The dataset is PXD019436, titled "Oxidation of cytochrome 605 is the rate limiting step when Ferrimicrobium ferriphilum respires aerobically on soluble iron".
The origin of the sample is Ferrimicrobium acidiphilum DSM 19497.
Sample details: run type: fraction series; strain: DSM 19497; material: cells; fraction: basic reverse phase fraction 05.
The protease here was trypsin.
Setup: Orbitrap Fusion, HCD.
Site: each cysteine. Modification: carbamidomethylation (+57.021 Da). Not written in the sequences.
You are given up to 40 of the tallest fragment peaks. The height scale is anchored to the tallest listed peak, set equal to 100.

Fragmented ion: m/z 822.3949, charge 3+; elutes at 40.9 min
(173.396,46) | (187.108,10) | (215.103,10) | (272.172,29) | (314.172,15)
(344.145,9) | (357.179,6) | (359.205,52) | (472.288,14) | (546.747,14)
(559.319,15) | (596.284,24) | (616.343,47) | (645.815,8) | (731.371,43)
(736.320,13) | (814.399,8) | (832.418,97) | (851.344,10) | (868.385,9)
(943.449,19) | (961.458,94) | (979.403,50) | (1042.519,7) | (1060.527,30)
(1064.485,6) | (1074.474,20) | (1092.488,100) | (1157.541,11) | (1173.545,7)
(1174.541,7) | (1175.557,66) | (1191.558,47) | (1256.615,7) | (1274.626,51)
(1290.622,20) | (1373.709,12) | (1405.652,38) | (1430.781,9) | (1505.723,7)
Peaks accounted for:
* 272.172 = y2 +PR
* 359.205 = y3 +S
* 472.288 = y4 +L
* 559.319 = y5 +S
* 616.343 = y6 +G
* 731.371 = y7 +D
* 832.418 = y8 +T
* 961.458 = y9 +E
* 1060.527 = y10 +V
* 1175.557 = y11 +D
* 1274.626 = y12 +V
* 357.179 = b4
* 736.320 = b7 +TDY
* 851.344 = b8 +D
* 979.403 = b9 +Q
* 1092.488 = b10 +I
* 1191.558 = b11 +V
* 1290.622 = b12 +V
* 1405.652 = b13 +D
* 943.449 = y9-H2O
* 1042.519 = y10-H2O
* 1157.541 = y11-H2O
* 1256.615 = y12-H2O
* 1074.474 = b10-H2O
* 1173.545 = b11-H2O
* 1064.485 = a10
* 187.108 = int VD-CO
* 215.103 = int VD
* 314.172 = int VVD
* 344.145 = int DVE
* 1174.541 = b11-H2O isotope
Proposed peptides:
1. VGQ(+0.98)ATDYDQIVVDVETDGSLSPR [90%]
Precursor error: +0.9 ppm
Intensity explained: 87%
Cleavages seen: 16 of 22
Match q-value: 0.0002
Source protein: DNA-directed RNA polymerase subunit alpha (rpoA, A0A0D8FWV2)
Position in protein: 183-205
Order not fixed by the main ion series: V1-A4, T5-Y7, P22-R23